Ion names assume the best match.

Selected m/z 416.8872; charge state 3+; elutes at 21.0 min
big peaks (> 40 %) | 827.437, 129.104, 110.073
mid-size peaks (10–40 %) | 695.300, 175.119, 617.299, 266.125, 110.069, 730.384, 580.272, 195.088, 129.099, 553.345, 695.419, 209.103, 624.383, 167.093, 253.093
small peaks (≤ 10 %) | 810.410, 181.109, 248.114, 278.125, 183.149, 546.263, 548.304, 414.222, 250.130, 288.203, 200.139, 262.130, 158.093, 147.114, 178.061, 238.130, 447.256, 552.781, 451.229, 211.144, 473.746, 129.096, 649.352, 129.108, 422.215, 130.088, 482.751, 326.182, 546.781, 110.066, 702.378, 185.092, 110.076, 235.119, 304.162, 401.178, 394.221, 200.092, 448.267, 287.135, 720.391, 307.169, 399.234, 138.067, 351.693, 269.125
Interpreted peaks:
110.073: immonium H
129.104: a1
158.093: y1-NH3
167.093: internal GH-CO
175.119: y1
183.149: internal PL-CO
195.088: internal GH
200.139: a2
211.144: internal PL
235.119: internal HP
266.125: internal AGH
287.135: y2-NH3
304.162: y2
394.221: a4
401.178: y3-NH3
414.222: y7^2
422.215: b4
473.746: y8-H2O^2
482.751: y8^2
546.263: y4
546.781: y10^2
617.299: y5
730.384: y6
810.410: y7-NH3
827.437: y7
Ranking: {"(carb)-IAGHPLAQNER": "very strong, 99%"}
Modified residues: carbamylation on the N-terminus | Molecular formula: C52H85N19O17 | Mass error: +2.1 ppm | Source protein: Sorting nexin-12 (SNX12, Q9UMY4) | Position in protein: 130-140 | Taxon: Homo sapiens | Stretches of unproven order: A2-G3, Q8-N9

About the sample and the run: Sampled organism(s): Homo sapiens. Sample details: clinical group: histologically normal; time: adult; material: pancreas; extract: SDS-PAGE gel protein fractionation; method: gel fractionation, LTQ Orbitrap Elite; fraction: 21. Proteins were proteolysed with trypsin. Acquired with HCD fragmentation.